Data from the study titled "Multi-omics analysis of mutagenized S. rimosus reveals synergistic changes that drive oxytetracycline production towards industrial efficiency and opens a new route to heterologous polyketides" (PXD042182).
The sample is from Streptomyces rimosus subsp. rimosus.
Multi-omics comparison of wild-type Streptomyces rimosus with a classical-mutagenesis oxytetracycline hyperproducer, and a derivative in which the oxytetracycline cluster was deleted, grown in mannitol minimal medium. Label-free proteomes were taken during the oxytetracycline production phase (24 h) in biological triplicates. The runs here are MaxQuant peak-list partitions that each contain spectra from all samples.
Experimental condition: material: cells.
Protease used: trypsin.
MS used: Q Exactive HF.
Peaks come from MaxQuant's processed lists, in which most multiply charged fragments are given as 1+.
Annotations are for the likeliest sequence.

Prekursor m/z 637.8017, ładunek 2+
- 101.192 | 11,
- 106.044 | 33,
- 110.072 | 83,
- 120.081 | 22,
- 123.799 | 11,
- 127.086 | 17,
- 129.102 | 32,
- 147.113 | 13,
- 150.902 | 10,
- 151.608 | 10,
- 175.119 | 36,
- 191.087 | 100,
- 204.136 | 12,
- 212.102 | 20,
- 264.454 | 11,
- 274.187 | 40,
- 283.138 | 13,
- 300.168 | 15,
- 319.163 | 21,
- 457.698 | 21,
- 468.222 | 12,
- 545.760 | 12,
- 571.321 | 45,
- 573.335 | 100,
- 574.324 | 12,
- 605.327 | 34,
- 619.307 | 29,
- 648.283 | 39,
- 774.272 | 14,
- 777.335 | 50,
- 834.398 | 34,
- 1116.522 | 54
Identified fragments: 129.10 is y1-H2O | 147.11 is y1 | 204.14 is y2 | 319.16 is y3 | 619.31 is y7 | 834.40 is y10 | 1116.52 is y14
Matches: {"TGPGGAGSAGTAADGK": "high"}
Modifications: none
Theoretical neutral mass: 1273.5899 Da
Matched intensity: 20%
Bond coverage: 6 of 15